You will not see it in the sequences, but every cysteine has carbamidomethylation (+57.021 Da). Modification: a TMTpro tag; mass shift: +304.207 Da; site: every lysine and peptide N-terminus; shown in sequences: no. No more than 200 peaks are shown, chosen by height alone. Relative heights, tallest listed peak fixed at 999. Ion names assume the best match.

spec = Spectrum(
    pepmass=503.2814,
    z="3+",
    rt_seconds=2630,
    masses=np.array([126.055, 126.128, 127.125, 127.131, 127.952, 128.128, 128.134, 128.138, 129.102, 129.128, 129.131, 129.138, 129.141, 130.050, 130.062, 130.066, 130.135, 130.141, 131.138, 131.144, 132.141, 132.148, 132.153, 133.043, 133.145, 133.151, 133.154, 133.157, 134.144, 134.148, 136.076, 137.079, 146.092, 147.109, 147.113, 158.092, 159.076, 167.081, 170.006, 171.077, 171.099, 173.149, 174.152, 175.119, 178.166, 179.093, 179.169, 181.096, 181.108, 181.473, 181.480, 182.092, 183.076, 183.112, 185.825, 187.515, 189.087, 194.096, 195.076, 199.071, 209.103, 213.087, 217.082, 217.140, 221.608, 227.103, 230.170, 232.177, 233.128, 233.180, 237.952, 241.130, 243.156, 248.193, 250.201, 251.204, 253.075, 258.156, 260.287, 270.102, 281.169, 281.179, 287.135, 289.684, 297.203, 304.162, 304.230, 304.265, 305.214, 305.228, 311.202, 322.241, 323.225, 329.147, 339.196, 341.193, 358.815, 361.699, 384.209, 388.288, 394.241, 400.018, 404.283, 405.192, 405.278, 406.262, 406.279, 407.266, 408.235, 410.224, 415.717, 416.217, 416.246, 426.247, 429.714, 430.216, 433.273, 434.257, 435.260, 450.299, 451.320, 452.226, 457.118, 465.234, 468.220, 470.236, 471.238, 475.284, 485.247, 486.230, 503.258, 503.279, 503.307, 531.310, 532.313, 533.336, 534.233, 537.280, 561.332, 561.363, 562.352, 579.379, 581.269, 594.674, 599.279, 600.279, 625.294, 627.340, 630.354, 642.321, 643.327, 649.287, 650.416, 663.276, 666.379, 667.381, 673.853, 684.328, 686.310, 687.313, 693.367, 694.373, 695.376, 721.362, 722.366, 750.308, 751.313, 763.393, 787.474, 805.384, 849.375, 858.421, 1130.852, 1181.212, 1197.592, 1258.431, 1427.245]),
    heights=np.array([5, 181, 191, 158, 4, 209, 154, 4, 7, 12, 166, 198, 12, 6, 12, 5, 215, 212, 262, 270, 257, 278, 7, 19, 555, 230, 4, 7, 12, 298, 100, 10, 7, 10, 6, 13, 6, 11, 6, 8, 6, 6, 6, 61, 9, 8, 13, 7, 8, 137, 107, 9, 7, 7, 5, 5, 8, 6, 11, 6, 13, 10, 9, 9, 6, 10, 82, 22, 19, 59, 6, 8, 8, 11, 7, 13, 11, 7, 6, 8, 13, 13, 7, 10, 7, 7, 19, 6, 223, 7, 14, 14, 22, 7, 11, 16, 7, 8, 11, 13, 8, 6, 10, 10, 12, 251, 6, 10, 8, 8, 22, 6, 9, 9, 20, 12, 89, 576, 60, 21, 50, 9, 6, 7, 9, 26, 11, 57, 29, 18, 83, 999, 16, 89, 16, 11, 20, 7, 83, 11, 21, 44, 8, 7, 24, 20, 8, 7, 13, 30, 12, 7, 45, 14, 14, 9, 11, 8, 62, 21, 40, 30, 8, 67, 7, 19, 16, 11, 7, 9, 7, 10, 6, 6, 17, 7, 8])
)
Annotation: y1 (451.320), y2 (579.379), y3 (650.416), y4 (787.474), y4^2 (394.241), b1 (433.273), b2 (561.332), b3 (721.362), b4 (858.421), b4^2 (429.714), b5^2 (465.234), y2-NH3 (562.352), a1 (405.278), a2 (533.336), a3 (693.367), precursor^3 (503.279), immonium C(cam) (133.043), intact tag (305.214), tag reporter (126.128), tag reporter (127.125), tag reporter (127.131), tag reporter (128.128), tag reporter (128.134), tag reporter (128.138), tag reporter (129.128), tag reporter (129.131), tag reporter (129.138), tag reporter (129.141), tag reporter (130.135), tag reporter (130.141), tag reporter (131.138), tag reporter (131.144), tag reporter (132.141), tag reporter (132.148), tag reporter (132.153), tag reporter (133.145), tag reporter (133.151), tag reporter (133.154), tag reporter (133.157), tag reporter (134.144), tag reporter (134.148), a1 M+1 (406.279), b4^2 M+1 (430.216), a3 M+1 (694.373), a3 M+2 (695.376), b3 M+1 (722.366)
Sequence: QQCHAQK [very high, 99%]
Modified residues: only the fixed ones
Molecular formula: C51[13C]14H108N16[15N]4O18S
Precursor error: +0.1 ppm
Share of listed intensity explained: 66%
Bond coverage: 6 of 6
Precursor neutral mass: 1506.822 Da
Order not fixed by the main ion series: none

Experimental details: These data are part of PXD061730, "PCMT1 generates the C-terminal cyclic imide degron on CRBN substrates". The study's record names Homo sapiens and Mus musculus. Sample details: run type: fraction series; material: hippocampus; tmt channels: wild type and Crbn knockout mice (4 each); fraction: 7. Protease for the digest: trypsin. Recorded with HCD fragmentation (instrument: Orbitrap Eclipse).